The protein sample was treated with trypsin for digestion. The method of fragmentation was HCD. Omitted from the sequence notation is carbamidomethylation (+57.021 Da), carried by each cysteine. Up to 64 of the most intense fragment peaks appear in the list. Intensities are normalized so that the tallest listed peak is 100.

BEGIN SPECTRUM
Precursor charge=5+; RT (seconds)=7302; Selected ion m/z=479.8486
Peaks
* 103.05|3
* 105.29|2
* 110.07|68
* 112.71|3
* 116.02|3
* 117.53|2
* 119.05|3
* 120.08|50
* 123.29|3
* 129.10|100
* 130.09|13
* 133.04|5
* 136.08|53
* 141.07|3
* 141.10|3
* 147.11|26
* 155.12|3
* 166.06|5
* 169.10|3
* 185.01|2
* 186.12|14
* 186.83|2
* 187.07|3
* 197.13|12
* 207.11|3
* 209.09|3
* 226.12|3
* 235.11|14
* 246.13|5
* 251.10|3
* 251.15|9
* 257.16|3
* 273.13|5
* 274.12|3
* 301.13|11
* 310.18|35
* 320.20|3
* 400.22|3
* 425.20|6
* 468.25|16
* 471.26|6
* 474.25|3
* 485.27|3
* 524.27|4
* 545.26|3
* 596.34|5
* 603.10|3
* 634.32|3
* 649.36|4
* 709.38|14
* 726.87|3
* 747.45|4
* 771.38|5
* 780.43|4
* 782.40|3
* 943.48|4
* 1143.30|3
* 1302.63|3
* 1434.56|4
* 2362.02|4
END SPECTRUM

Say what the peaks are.
y1	147.11
y2	310.18
y3	425.20
y4	524.27
y6	709.38
y7	780.43
y8	943.48
b4	468.25
b5	596.34
b7	782.40
b9^2+	545.26
b12^2+	726.87
y1-H2O	129.10
y1-NH3	130.09
b2-H2O	207.11
b6-H2O	649.36
a2	197.13
internal-GK	186.12
internal-AD	187.07
internal-YA	235.11
internal-CI-CO	246.13
internal-IH	251.15
internal-AGK	257.16
internal-HY-CO	273.13
internal-CI	274.12
internal-HY	301.13
internal-GKVD	400.22
immonium H	110.07
immonium F	120.08
immonium C(cam)	133.04
immonium Y	136.08

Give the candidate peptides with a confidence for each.
[Gln->pyro-Glu]-QLKDKADFCIIHYAGKVDYK
Estimated probability: 99%
Not ruled out: -

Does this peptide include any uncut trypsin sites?
Yes, 3; the enzyme did not cut after K3, K5 and K16.

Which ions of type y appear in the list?
y1, y2, y3, y4, y6, y7 and y8.

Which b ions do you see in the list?
b4, b5, b7, b9 and b12.